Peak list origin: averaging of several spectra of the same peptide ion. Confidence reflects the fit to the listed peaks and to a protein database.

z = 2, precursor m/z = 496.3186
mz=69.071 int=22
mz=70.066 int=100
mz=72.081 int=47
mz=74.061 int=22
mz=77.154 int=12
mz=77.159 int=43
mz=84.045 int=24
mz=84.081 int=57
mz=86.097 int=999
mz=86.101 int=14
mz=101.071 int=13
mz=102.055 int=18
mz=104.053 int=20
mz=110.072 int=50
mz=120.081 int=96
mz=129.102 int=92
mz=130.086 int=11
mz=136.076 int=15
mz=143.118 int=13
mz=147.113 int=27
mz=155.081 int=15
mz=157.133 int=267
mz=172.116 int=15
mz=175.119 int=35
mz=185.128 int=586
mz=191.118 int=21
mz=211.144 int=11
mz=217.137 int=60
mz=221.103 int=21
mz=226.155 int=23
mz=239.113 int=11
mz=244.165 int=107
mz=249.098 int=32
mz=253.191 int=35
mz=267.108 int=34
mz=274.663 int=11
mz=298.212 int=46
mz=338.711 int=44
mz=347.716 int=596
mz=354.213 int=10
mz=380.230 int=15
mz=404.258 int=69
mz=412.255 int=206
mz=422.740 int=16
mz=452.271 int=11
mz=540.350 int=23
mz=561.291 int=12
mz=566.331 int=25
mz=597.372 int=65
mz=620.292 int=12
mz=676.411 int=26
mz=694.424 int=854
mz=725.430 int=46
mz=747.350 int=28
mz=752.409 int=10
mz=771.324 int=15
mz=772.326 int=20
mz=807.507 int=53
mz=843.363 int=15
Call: ALIPGKPAPK
Match confidence: very strong, 99%
Lower-ranked matches: none close
Formula: C47H82N12O11; Backbone bonds with an ion: 7 of 9; Stretches of unproven order: A1-L2, P7-A8
Fragment ions: 70.066: imm P | 84.081: imm K-NH3 | 86.097: imm L/I | 129.102: y1-H2O | 130.086: y1-NH3 | 147.113: y1 | 155.081: int. PG | 157.133: a2 | 185.128: b2 | 211.144: int. IP | 226.155: y2-H2O | 244.165: y2 | 298.212: b3 | 347.716: y7²⁺ | 354.213: int. GKPA | 380.230: int. PGKP | 404.258: y8²⁺ | 412.255: y4 | 540.350: y5 | 597.372: y6 | 694.424: y7 | 807.507: y8

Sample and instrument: Origin (species): Escherichia coli. Fragmentation: HCD.